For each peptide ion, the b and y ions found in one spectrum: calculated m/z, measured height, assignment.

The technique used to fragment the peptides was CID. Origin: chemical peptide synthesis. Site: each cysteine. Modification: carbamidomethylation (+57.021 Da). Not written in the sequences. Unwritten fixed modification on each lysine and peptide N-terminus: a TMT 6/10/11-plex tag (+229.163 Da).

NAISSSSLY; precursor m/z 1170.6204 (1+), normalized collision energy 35
<pre>
344.213  0.280 <b1>
415.250  0.690 <b2>
528.334  1.000 <b3>
615.366  0.510 <b4>
702.398  0.350 <b5>
789.430  0.490 <b6>
876.462  0.910 <b7>
989.547  0.600 <b8>
</pre>

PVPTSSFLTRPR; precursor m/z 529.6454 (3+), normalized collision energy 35
<pre>
175.119  0.195 <y1>
265.164  0.049 <y4²⁺>
272.172  0.317 <y2>
321.706  0.146 <y5²⁺>
395.240  0.146 <y6²⁺>
426.291  0.878 <b2>
428.273  0.122 <y3>
438.756  0.098 <y7²⁺>
482.272  0.146 <y8²⁺>
523.344  0.683 <b3>
581.322  1.000 <y10²⁺>
624.392  0.463 <b4>
630.857  0.146 <y11²⁺>
642.405  0.366 <y5>
658.382  0.585 <b10²⁺>
706.909  0.585 <b11²⁺>
711.424  0.195 <b5>
789.473  0.073 <y6>
798.456  0.317 <b6>
876.505  0.049 <y7>
945.524  0.268 <b7>
963.537  0.024 <y8>
1058.608  0.049 <b8>
1161.637  0.024 <y10>
</pre>

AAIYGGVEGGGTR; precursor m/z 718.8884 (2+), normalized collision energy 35
<pre>
301.207  0.370 <b1>
366.685  0.020 <y8²⁺>
372.244  0.620 <b2>
390.210  0.020 <y4>
395.196  0.010 <y9²⁺>
447.231  0.640 <y5>
485.328  0.620 <b3>
576.274  0.080 <y6>
648.392  0.330 <b4>
675.342  0.050 <y7>
705.413  0.120 <b5>
732.363  0.110 <y8>
762.435  0.230 <b6>
789.385  0.540 <y9>
861.503  0.280 <b7>
952.448  1.000 <y10>
990.546  0.670 <b8>
1047.567  0.100 <b9>
1065.532  0.410 <y11>
1104.589  0.080 <b10>
1136.569  0.530 <y12>
1161.610  0.060 <b11>
1262.658  0.100 <b12>
</pre>

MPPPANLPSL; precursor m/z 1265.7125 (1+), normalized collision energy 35
<pre>
711.404  0.020 <y7>
808.456  0.060 <y8>
837.449  0.050 <b6>
905.509  1.000 <y9>
950.533  0.220 <b7>
1047.586  0.020 <b8>
1134.618  0.030 <b9>
</pre>

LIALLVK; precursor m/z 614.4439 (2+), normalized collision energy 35
<pre>
343.254  0.410 <b1>
376.276  1.000 <y1>
386.778  0.040 <y5²⁺>
456.338  0.460 <b2>
475.344  0.320 <y2>
527.375  0.400 <b3>
588.428  0.230 <y3>
640.460  0.350 <b4>
701.512  0.250 <y4>
753.544  0.420 <b5>
772.549  0.660 <y5>
852.612  0.340 <b6>
885.633  0.460 <y6>
</pre>

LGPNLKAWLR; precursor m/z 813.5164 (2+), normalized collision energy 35
<pre>
343.254  0.300 <b1>
400.276  0.160 <b2>
451.792  0.010 <y5²⁺>
474.282  0.090 <y3>
508.334  0.010 <y6²⁺>
541.360  0.070 <b6²⁺>
545.319  0.150 <y4>
565.356  0.010 <y7²⁺>
576.879  0.120 <b7²⁺>
611.371  0.090 <b4>
613.882  0.100 <y8²⁺>
642.393  0.450 <y9²⁺>
669.919  0.280 <b8²⁺>
724.456  0.130 <b5>
726.461  0.360 <b9²⁺>
902.577  0.130 <y5>
1015.661  0.090 <y6>
1081.713  0.150 <b6>
1129.704  0.030 <y7>
1152.750  0.080 <b7>
1226.757  0.240 <y8>
1283.779  1.000 <y9>
1338.830  0.120 <b8>
1451.914  0.360 <b9>
</pre>

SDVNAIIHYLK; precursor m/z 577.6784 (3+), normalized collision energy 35
<pre>
376.276  0.420 <y1>
395.245  0.470 <y4²⁺>
432.229  0.090 <b2>
451.787  0.150 <y5²⁺>
489.360  0.970 <y2>
508.329  0.030 <y6²⁺>
531.298  0.060 <b3>
540.306  0.850 <b8²⁺>
600.869  0.020 <y8²⁺>
621.838  0.700 <b9²⁺>
645.341  0.100 <b4>
650.403  0.110 <y9²⁺>
652.423  1.000 <y3>
678.380  0.250 <b10²⁺>
707.916  0.010 <y10²⁺>
716.378  0.390 <b5>
789.482  0.610 <y4>
829.462  0.540 <b6>
902.566  0.100 <y5>
942.546  0.680 <b7>
</pre>

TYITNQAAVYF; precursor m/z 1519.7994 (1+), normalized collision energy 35
<pre>
494.281  0.030 <b2>
607.365  0.060 <b3>
708.413  0.050 <b4>
822.456  0.070 <b5>
950.514  0.210 <b6>
1021.552  0.310 <b7>
1092.589  0.580 <b8>
1191.657  1.000 <b9>
1354.720  0.500 <b10>
</pre>

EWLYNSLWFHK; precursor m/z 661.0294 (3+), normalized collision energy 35
<pre>
257.171  0.270 <y2²⁺>
330.705  0.190 <y3²⁺>
359.213  0.070 <b1>
376.276  0.700 <y1>
423.745  0.270 <y4²⁺>
480.287  0.050 <y5²⁺>
513.335  1.000 <y2>
523.803  0.090 <y6²⁺>
545.292  0.190 <b2>
580.824  0.030 <y7²⁺>
718.898  0.050 <y9²⁺>
803.406  0.220 <b10²⁺>
811.938  0.040 <y10²⁺>
821.440  0.150 <b4>
846.482  0.340 <y4>
935.482  0.090 <b5>
959.566  0.030 <y5>
1022.514  0.170 <b6>
1046.599  0.020 <y6>
1135.599  0.370 <b7>
1321.678  0.100 <b8>
1323.705  0.030 <y8>
1468.746  0.080 <b9>
</pre>

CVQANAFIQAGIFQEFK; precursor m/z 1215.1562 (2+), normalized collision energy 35
<pre>
376.276  0.220 <y1>
390.201  0.150 <b1>
489.269  0.120 <b2>
523.344  0.410 <y2>
617.328  0.470 <b3>
652.387  0.150 <y3>
688.365  0.280 <b4>
705.403  0.030 <y10²⁺>
778.937  0.020 <y11²⁺>
780.445  0.190 <y4>
802.408  0.620 <b5>
873.445  0.650 <b6>
927.514  0.640 <y5>
971.025  0.250 <y15²⁺>
1020.513  0.940 <b7>
1040.598  0.170 <y6>
1097.619  0.820 <y7>
1133.598  1.000 <b8>
1168.656  0.790 <y8>
1261.656  0.530 <b9>
1296.715  0.630 <y9>
1332.693  0.370 <b10>
1389.715  0.230 <b11>
1409.799  0.480 <y10>
1502.799  0.230 <b12>
1556.867  0.500 <y11>
1627.905  0.290 <y12>
1649.867  0.090 <b13>
1741.948  0.240 <y13>
1777.926  0.080 <b14>
1812.985  0.150 <y14>
1906.968  0.090 <b15>
1941.043  0.080 <y15>
</pre>

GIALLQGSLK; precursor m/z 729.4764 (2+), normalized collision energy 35
<pre>
287.192  0.210 <b1>
376.276  0.560 <y1>
400.276  0.420 <b2>
471.313  0.650 <b3>
489.360  0.240 <y2>
529.842  0.010 <y8²⁺>
576.392  0.250 <y3>
584.397  0.950 <b4>
586.384  0.040 <y9²⁺>
633.413  0.970 <y4>
697.481  1.000 <b5>
761.472  0.540 <y5>
825.540  0.630 <b6>
874.556  0.780 <y6>
882.561  0.200 <b7>
969.593  0.270 <b8>
987.640  0.390 <y7>
1058.677  0.530 <y8>
1082.677  0.190 <b9>
1171.761  0.070 <y9>
</pre>

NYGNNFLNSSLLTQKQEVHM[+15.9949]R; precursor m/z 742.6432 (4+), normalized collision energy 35
<pre>
230.110  0.050 <y3²⁺>
322.154  0.010 <y2>
344.213  0.040 <b1>
459.213  0.030 <y3>
467.921  0.030 <y9³⁺>
505.615  0.030 <y10³⁺>
507.276  0.070 <b2>
543.310  0.050 <y11³⁺>
558.282  0.040 <y4>
564.298  0.040 <b3>
572.321  0.050 <y12³⁺>
586.824  0.070 <y7²⁺>
601.331  0.060 <y13³⁺>
639.346  0.150 <y14³⁺>
650.853  0.110 <y8²⁺>
677.040  0.110 <y15³⁺>
678.341  0.130 <b4>
687.324  0.060 <y5>
701.377  0.290 <y9²⁺>
757.919  0.200 <y10²⁺>
764.077  0.050 <y17³⁺>
792.384  0.310 <b5>
802.092  0.020 <y18³⁺>
814.461  0.230 <y11²⁺>
815.383  0.110 <y6>
821.099  0.030 <y19³⁺>
857.977  0.290 <y12²⁺>
875.453  0.020 <y20³⁺>
882.806  0.030 <b19³⁺>
901.493  0.360 <y13²⁺>
931.818  0.030 <b20³⁺>
939.452  0.290 <b6>
958.515  1.000 <y14²⁺>
1015.057  0.430 <y15²⁺>
1052.536  0.120 <b7>
1077.091  0.020 <b15²⁺>
1088.591  0.030 <y16²⁺>
1141.121  0.020 <b16²⁺>
1166.579  0.020 <b8>
1205.642  0.010 <b17²⁺>
1253.611  0.010 <b9>
1323.706  0.010 <b19²⁺>
1340.643  0.010 <b10>
</pre>

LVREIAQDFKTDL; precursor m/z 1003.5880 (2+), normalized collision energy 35
<pre>
442.323  0.010 <b2>
577.840  0.010 <b8²⁺>
598.424  0.020 <b3>
705.434  0.020 <y4>
727.466  0.020 <b4>
830.003  0.090 <b10²⁺>
840.550  0.020 <b5>
852.503  0.250 <y5>
880.527  0.040 <b11²⁺>
911.588  0.030 <b6>
938.041  1.000 <b12²⁺>
967.530  0.030 <y6>
1039.646  0.020 <b7>
1154.673  0.350 <b8>
1166.625  0.020 <y8>
1279.710  0.020 <y9>
1301.741  0.020 <b9>
1408.752  0.010 <y10>
</pre>

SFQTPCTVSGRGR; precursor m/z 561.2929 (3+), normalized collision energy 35
<pre>
175.119  0.036 <y1>
223.135  0.036 <y4²⁺>
232.140  0.071 <y2>
266.651  0.036 <y5²⁺>
316.185  0.107 <y6²⁺>
317.202  0.107 <b1>
366.709  0.125 <y7²⁺>
445.263  0.089 <y4>
446.725  0.054 <y8²⁺>
464.271  0.196 <b2>
495.251  0.625 <y9²⁺>
532.295  0.322 <y5>
545.775  0.268 <y10²⁺>
592.329  0.571 <b3>
631.363  0.107 <y6>
683.338  0.161 <y12²⁺>
693.377  1.000 <b4>
725.869  0.143 <b11²⁺>
732.411  0.125 <y7>
754.380  0.214 <b12²⁺>
892.442  0.036 <y8>
950.460  0.071 <b6>
989.495  0.054 <y9>
1051.508  0.054 <b7>
1150.576  0.018 <b8>
</pre>